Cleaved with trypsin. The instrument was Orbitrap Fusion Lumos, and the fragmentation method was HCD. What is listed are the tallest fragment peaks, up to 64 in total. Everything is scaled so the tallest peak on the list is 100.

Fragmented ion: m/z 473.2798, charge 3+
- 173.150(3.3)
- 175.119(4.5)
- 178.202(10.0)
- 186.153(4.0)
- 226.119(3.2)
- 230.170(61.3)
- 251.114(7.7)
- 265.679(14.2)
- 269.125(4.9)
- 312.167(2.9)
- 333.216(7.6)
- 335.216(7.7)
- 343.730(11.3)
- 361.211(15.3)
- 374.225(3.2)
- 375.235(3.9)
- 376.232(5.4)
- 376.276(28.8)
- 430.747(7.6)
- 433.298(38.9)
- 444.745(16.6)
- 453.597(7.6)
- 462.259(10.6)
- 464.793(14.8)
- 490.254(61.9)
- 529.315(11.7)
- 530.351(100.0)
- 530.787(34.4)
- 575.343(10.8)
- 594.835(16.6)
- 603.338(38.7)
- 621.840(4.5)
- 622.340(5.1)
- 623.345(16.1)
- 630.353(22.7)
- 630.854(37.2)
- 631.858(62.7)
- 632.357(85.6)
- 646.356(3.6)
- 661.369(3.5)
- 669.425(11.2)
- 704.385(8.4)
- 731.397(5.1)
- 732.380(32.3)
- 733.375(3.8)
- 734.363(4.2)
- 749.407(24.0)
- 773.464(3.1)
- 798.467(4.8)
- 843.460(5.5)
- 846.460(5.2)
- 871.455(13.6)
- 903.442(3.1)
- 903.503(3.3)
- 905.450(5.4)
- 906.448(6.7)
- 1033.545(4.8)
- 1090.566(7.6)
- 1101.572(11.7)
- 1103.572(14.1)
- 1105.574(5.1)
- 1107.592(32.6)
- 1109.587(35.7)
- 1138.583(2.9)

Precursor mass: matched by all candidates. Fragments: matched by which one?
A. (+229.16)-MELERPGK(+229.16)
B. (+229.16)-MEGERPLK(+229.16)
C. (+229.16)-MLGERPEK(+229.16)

It is A, (+229.16)-MELERPGK(+229.16). Matched ions (b and y): 12 for A, 5 for B and 3 for C.

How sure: firm
Matched peaks: 376.276 = y1, 433.298 = y2, 530.351 = y3, 265.679 = y3^2+, 343.730 = y4^2+, 464.793 = y6^2+, 529.315 = y7^2+, 361.211 = b1, 490.254 = b2, 603.338 = b3, 732.380 = b4, 444.745 = b5^2+, 669.425 = y4-NH3, 335.216 = y4-NH3^2+, 798.467 = y5-NH3, 871.455 = b5-NH3, 333.216 = a1, 462.259 = a2, 575.343 = a3, 704.385 = a4, 230.170 = tag ion